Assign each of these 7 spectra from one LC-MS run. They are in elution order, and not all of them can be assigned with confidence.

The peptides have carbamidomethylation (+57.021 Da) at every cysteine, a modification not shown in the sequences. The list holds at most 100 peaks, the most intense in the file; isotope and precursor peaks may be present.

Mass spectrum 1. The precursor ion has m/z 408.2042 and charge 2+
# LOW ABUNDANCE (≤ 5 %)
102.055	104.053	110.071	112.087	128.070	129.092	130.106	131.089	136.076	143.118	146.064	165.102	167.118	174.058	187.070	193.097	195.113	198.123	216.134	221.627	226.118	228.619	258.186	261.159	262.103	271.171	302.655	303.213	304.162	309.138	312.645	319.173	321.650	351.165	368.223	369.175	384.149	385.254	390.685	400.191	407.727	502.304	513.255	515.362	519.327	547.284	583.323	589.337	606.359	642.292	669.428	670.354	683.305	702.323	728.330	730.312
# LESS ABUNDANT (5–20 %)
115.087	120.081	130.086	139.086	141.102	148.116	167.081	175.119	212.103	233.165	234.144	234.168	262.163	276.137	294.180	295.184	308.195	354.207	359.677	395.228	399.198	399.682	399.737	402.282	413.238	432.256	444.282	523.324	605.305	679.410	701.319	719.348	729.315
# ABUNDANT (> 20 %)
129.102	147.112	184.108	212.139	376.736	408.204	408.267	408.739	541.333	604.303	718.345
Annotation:
175.119  y1 +R
304.162  y2 +E
432.256  y3 +K
547.284  y4 +D
604.303  y5 +G
302.655  y5^2
718.345  y6 +N
359.677  y6^2
212.103  b2 +PN
384.149  b4 +GD
701.319  y6-NH3
351.165  y6-NH3^2
184.108  a2
399.198  prec-H2O^2
408.204  prec^2
102.055  immonium E
112.087  immonium R-NH3
605.305  y5 M+1
702.323  y6-NH3 M+1
719.348  y6 M+1
Match: PNGDKER
Confidence: high
Source protein: Pectinesterase (AXG93_2931s1060, A0A176VVN6)
Residues: 102-108
Observed mass: 814.394 Da
Cleavage: one end was not made by the enzyme

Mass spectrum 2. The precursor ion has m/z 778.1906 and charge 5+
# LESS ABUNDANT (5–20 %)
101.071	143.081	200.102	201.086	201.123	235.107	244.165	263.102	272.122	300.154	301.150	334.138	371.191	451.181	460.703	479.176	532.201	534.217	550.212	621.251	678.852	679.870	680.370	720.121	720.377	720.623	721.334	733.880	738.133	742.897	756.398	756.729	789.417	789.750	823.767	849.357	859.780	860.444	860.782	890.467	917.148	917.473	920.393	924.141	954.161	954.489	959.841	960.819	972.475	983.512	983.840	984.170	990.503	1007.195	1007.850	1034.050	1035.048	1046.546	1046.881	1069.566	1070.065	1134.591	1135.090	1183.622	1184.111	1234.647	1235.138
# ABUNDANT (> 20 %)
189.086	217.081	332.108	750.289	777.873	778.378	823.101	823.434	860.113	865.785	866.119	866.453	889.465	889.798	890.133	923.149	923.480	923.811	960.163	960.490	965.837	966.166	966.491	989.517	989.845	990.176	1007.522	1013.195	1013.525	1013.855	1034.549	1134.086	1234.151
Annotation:
244.165  y2 +PK
678.852  y13^2
742.897  y14^2 +K
1034.050  y19^2
1069.566  y20^2 +A
1134.086  y21^2 +E
756.398  y21^3
1183.622  y22^2 +V
789.417  y22^3
1234.151  y23^2 +T
823.101  y23^3
865.785  y24^3 +Q
889.465  y25^3 +A
923.149  y26^3 +T
965.837  y27^3 +Q
989.517  y28^3 +A
1013.195  y29^3 +A
217.081  b2 +SE
332.108  b3 +D
479.176  b4 +F
550.212  b5 +A
621.251  b6 +A
750.289  b7 +E
849.357  b8 +V
920.393  b9 +A
371.191  y7-H2O^2
532.201  b5-H2O
189.086  a2
451.181  a4
143.081  AA internal
200.102  AQ internal
201.086  AE internal
201.123  TV internal
235.107  DF-CO internal
263.102  DF internal
272.122  AAE internal
300.154  AEV internal
301.150  AQT internal
334.138  DFA internal
101.071  immonium Q
756.729  y21^3 M+1
789.750  y22^3 M+1
823.434  y23^3 M+1
823.767  y23^3 M+2
866.119  y24^3 M+1
866.453  y24^3 M+2
889.798  y25^3 M+1
890.133  y25^3 M+2
890.467  y25^3 M+3
923.480  y26^3 M+1
923.811  y26^3 M+2
924.141  y26^3 M+3
966.166  y27^3 M+1
989.845  y28^3 M+1
990.176  y28^3 M+2
990.503  y28^3 M+3
1013.525  y29^3 M+1
1013.855  y29^3 M+2
1034.549  y19^2 M+1
1035.048  y19^2 M+2
1070.065  y20^2 M+1
1134.591  y21^2 M+1
1135.090  y21^2 M+2
1234.647  y23^2 M+1
1235.138  y23^2 M+2
Match: SEDFAAEVAAQTAQTVEAPKVEEKPAKVDSVEEASPK selected as M+1
Confidence: fairly high
Source protein: Elongation factor Ts, mitochondrial (EFTS, A0A176WAV9)
Residues: 1188-1224
Observed mass: 3885.917 Da (M+1 peak)

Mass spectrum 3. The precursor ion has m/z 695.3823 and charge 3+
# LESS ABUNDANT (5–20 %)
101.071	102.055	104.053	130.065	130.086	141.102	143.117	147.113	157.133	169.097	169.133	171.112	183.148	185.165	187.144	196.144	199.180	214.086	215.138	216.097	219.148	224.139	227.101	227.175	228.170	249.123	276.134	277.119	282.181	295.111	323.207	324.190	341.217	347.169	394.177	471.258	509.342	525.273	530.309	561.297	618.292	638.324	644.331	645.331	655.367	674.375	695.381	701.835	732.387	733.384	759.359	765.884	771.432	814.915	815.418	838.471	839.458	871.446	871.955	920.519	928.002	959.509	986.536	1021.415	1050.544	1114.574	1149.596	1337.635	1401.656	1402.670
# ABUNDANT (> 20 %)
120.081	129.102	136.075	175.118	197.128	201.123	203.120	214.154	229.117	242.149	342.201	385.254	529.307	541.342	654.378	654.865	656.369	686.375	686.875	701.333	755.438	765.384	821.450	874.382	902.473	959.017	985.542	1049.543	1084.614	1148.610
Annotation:
175.118  y1 +R
529.307  y5
644.331  y6 +D
759.359  y7 +D
874.382  y8 +D
1021.415  y9 +M(+15.99)
1401.656  y13
701.333  y13^2
765.384  y14^2 +K
814.915  y15^2 +V
871.446  y16^2 +L
928.002  y17^2 +I
229.117  b2 +ID
342.201  b3 +I
733.384  y14-CH4SO^2
839.458  y16-CH4SO^2
324.190  b3-H2O
201.123  a2
104.053  immonium M
530.309  y5 M+1
645.331  y6 M+1
701.835  y13^2 M+1
765.884  y14^2 M+1
815.418  y15^2 M+1
871.955  y16^2 M+1
1402.670  y13 M+1
Match: IDILVKPLGLM(+15.99)DDDPASVR selected as M+1
Confidence: fairly high
Observed mass: 2083.125 Da (M+1 peak)

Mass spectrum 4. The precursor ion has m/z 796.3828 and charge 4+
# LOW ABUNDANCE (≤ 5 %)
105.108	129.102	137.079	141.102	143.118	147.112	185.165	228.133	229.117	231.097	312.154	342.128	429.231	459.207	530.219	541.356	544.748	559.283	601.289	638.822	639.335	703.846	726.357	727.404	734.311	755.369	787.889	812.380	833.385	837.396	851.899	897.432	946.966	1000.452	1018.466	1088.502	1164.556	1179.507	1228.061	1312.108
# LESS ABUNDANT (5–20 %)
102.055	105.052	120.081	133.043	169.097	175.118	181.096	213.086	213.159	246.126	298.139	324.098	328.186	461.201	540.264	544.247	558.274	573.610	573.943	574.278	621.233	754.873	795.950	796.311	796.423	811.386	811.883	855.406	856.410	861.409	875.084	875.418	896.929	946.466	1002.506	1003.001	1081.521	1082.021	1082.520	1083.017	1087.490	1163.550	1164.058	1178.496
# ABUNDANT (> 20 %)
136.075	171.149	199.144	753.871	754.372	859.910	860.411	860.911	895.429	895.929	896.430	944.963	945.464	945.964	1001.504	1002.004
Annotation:
175.118  y1 +R
541.356  y4 +PIR
1163.550  y9
638.822  y10^2 +I
753.871  y12^2 +TE
811.386  y13^2 +D
859.910  y14^2 +P
573.610  y14^3
895.429  y15^2 +A
944.963  y16^2 +V
1001.504  y17^2 +I
1081.521  y18^2 +C
199.144  b2 +VV
328.186  b3 +E
429.231  b4 +T
558.274  b5 +E
726.357  b7 +PA
855.406  b8 +E
1018.466  b9 +Y
1178.496  b10 +C
540.264  b5-H2O
837.396  b8-H2O
1000.452  b9-H2O
171.149  a2
141.102  PA-CO internal
169.097  PA internal
185.165  IV-CO internal
213.086  PD internal
213.159  IV internal
229.117  VE internal
231.097  ET internal
298.139  EPA internal
324.098  YC internal
459.207  VETE internal
461.201  PAEY internal
621.233  PAEYC internal
734.311  PAEYCI internal
102.055  immonium E
120.081  immonium F
133.043  immonium C(cam)
136.075  immonium Y
137.079  immonium Y M+1
559.283  b5 M+1
573.943  y14^3 M+1
574.278  y14^3 M+2
754.372  y12^2 M+1
754.873  y12^2 M+2
755.369  y12^2 M+3
811.883  y13^2 M+1
812.380  y13^2 M+2
856.410  b8 M+1
860.411  y14^2 M+1
860.911  y14^2 M+2
861.409  y14^2 M+3
895.929  y15^2 M+1
896.430  y15^2 M+2
896.929  y15^2 M+3
945.464  y16^2 M+1
945.964  y16^2 M+2
946.466  y16^2 M+3
1002.004  y17^2 M+1
1002.506  y17^2 M+2
1003.001  y17^2 M+3
1082.021  y18^2 M+1
1082.520  y18^2 M+2
1083.017  y18^2 M+3
1164.556  y9 M+1
1179.507  b10 M+1
Match: VVETEPAEYCIVAPDTEIFCEGEPIRR selected as M+3
Confidence: high
Observed mass: 3181.502 Da (M+3 peak)

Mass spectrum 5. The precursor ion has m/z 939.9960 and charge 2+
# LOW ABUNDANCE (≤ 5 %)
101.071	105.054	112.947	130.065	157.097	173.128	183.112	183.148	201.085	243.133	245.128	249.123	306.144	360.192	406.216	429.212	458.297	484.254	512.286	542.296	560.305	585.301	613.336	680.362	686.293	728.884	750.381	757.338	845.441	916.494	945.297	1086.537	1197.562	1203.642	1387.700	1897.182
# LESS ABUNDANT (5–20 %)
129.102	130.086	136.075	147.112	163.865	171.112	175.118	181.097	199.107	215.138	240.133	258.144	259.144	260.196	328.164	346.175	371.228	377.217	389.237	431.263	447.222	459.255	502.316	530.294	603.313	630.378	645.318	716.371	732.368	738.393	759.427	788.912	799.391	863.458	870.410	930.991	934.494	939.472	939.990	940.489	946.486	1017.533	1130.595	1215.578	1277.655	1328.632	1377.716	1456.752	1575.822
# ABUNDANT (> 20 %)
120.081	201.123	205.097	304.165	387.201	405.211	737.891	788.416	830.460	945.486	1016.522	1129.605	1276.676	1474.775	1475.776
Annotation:
147.112  y1 +K
260.196  y2 +I
389.237  y3 +E
630.378  y5 +QL
759.427  y6 +E
830.460  y7 +A
945.486  y8 +N(+0.98)
1016.522  y9 +A
1129.605  y10 +L
1276.676  y11 +F
1377.716  y12 +T
1474.775  y13 +P
737.891  y13^2
1575.822  y14 +T
788.416  y14^2
205.097  b2 +FG
304.165  b3 +V
405.211  b4 +T
603.313  b6 +PT
750.381  b7 +F
863.458  b8 +L
934.494  b9 +A
129.102  y1-H2O
130.086  y1-NH3
371.228  y3-H2O
680.362  y12-H2O^2
1456.752  y13-H2O
728.884  y13-H2O^2
387.201  b4-H2O
484.254  b5-H2O
585.301  b6-H2O
732.368  b7-H2O
916.494  b9-H2O
377.217  a4
930.991  prec-H2O^2
939.990  prec^2
157.097  GV internal
171.112  TP-CO internal
173.128  VT-CO internal
181.097  TP-H2O internal
183.112  VT-H2O internal
199.107  TP internal
201.085  AE internal
201.123  VT internal
215.138  LE-CO internal
240.133  GVT-H2O internal
243.133  LE internal
249.123  TF internal
258.144  GVT internal
328.164  PTF-H2O internal
346.175  PTF internal
447.222  TPTF internal
530.294  PTFLA internal
645.318  PTFLAN(+0.98) internal
101.071  immonium Q
120.081  immonium F
406.216  b4 M+1
738.393  y13^2 M+1
788.912  y14^2 M+1
940.489  prec^2 M+1
946.486  y8 M+1
1017.533  y9 M+1
1475.776  y13 M+1
Match: FGVTPTFLAN(+0.98)AEQLEIK
Confidence: high
Source protein: glutamate synthase (ferredoxin) (AXG93_3217s1470, A0A176VWF3)
Residues: 1071-1087
Observed mass: 1877.977 Da

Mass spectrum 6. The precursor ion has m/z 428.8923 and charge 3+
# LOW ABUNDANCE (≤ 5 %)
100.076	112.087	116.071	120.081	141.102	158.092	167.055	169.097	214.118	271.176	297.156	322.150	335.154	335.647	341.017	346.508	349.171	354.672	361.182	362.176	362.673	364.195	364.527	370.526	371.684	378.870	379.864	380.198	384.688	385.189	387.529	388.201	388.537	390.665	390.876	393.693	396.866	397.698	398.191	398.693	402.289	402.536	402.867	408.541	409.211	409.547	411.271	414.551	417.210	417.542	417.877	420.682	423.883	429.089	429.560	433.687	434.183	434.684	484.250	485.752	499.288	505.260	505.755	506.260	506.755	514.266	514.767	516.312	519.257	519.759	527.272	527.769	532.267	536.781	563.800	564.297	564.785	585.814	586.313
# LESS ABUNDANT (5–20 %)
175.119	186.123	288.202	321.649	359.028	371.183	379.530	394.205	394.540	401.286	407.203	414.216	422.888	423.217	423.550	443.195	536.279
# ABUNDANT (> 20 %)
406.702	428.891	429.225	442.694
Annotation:
175.119  y1 +R
288.202  y2 +L
401.286  y3 +L
485.752  y8^2
536.279  y9^2 +T
585.814  y10^2 +V
390.876  y10^3
214.118  b2 +NV
158.092  y1-NH3
271.176  y2-NH3
527.272  y9-H2O^2
297.156  b3-H2O
186.123  a2
422.888  prec-H2O^3
423.217  prec-NH3^3
428.891  prec^3
112.087  immonium R-NH3
120.081  immonium F
402.289  y3 M+1
423.550  prec-NH3^3 M+1
423.883  prec-NH3^3 M+2
429.225  prec^3 M+1
429.560  prec^3 M+2
527.769  y9-H2O^2 M+1
536.781  y9^2 M+1
586.313  y10^2 M+1
Match: NVTLGFVDLLR plus a calcium ion in place of two protons (+37.947 Da), site not determined
Confidence: fairly high
Observed mass: 1283.655 Da

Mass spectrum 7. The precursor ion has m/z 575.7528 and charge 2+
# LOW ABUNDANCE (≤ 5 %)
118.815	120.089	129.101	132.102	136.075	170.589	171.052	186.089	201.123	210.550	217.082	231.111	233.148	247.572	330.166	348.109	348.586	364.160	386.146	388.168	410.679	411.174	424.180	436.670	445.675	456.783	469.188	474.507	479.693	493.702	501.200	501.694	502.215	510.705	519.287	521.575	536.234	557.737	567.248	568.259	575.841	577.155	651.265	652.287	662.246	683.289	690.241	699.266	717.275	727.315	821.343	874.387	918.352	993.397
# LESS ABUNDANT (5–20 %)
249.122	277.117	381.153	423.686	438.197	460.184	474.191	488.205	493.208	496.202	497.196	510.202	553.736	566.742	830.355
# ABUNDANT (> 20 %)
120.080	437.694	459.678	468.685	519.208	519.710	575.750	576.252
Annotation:
132.102  y1 +L
233.148  y2 +T
727.315  y6
874.387  y7 +F
277.117  b2 +FE
424.180  b3 +F
690.241  b5 +D(+37.95)I
918.352  b7 +ID
330.166  y3-H2O
249.122  a2
662.246  a5
566.742  prec-H2O^2
575.750  prec^2
120.080  immonium F
567.248  prec-H2O^2 M+1
576.252  prec^2 M+1
Match: FEFDIIDTL and a calcium ion in place of two protons (+37.947 Da), position not fixed by the fragments
Confidence: medium
Observed mass: 1149.491 Da

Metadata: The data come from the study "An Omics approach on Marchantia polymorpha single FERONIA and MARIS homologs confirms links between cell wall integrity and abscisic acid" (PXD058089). The material is from Marchantia polymorpha. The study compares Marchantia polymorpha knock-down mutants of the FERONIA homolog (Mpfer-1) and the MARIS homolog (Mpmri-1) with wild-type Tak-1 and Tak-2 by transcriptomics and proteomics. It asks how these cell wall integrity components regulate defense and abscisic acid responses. The sample: run type: fraction series; material: thallus with rhizoids; pooled conditions: Tak-1, Tak-2, Mpfer-1, Mpmri-1; extract: strong cation exchange fractionation; fraction: SCX fraction 7. Proteolysis was carried out with trypsin. Acquired on Q Exactive Plus with HCD.